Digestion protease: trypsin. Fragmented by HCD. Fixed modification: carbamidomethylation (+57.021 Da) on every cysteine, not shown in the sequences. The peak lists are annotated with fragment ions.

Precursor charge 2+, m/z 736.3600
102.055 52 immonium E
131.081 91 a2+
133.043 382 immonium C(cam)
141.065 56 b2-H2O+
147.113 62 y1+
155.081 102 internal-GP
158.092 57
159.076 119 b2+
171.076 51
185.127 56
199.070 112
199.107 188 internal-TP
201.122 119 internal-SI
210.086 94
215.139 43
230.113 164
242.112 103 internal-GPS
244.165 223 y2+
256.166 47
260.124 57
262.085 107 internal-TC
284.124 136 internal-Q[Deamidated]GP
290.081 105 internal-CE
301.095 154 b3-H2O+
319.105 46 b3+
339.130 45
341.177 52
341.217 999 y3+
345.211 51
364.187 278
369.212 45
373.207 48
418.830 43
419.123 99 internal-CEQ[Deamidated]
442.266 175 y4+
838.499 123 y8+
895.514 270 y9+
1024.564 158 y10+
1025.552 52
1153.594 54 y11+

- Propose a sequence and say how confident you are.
  GTCEQ[Deamidated]GPSIVTPPK
Reliability: 99%
Competing matches: none close

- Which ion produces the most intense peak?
  The peak at m/z 341.217 belongs to y3+, i.e. the last 3 residues (PPK), charge 1+.

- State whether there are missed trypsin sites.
  No missed sites.

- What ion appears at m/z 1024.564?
  The m/z 1024.564 peak is y10+, meaning the last 10 residues (QGPSIVTPPK), charge 1+.

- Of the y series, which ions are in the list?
  y1, y2, y3, y4, y8, y9, y10 and y11.